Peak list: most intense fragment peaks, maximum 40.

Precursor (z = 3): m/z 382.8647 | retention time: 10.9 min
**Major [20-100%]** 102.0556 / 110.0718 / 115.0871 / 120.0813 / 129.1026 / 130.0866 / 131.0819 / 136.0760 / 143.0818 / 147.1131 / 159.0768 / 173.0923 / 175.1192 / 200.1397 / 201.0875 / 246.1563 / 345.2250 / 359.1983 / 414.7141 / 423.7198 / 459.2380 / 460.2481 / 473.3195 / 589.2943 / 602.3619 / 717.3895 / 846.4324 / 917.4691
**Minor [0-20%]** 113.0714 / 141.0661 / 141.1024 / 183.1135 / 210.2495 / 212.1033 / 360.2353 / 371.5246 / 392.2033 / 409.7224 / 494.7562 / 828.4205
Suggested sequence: ASAAEDELK[+57.0215]R (probable)
Mods: carbamidomethylation on K9
Formula: C46H79N15O19
Monoisotopic mass: 1145.5677 Da
Mass error: +4.0 ppm
Share of listed intensity explained: 57%
Backbone bonds with an ion: 8 of 9
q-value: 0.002
Precursor neutral mass: 1145.572 Da
Order not fixed by the main ion series: A1-S2
Ion assignments:
| m/z | ion |
|---|---|
| 175.1192 | y1 +R |
| 360.2353 | y2 +K[+57.0215] |
| 473.3195 | y3 +L |
| 602.3619 | y4 +E |
| 717.3895 | y5 +D |
| 359.1983 | y5++ |
| 846.4324 | y6 +E |
| 423.7198 | y6++ |
| 917.4691 | y7 +A |
| 459.2380 | y7++ |
| 494.7562 | y8++ +A |
| 159.0768 | b2 +AS |
| 828.4205 | y6-H2O |
| 414.7141 | y6-H2O++ |
| 141.0661 | b2-H2O |
| 212.1033 | b3-H2O |
| 131.0819 | a2 |
| 115.0871 | int(AA-CO) |
| 143.0818 | int(AA) |
| 173.0923 | int(AE-CO) |
| 201.0875 | int(AE) |
| 102.0556 | immonium E |

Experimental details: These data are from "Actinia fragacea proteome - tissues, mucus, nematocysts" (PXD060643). The analysed material came from Actinia fragacea. Recorded for this sample: extract: SDT buffer protein extract, trypsin digest. Protease used: trypsin. Peptides were fragmented with HCD and the spectra were recorded on Q Exactive HF.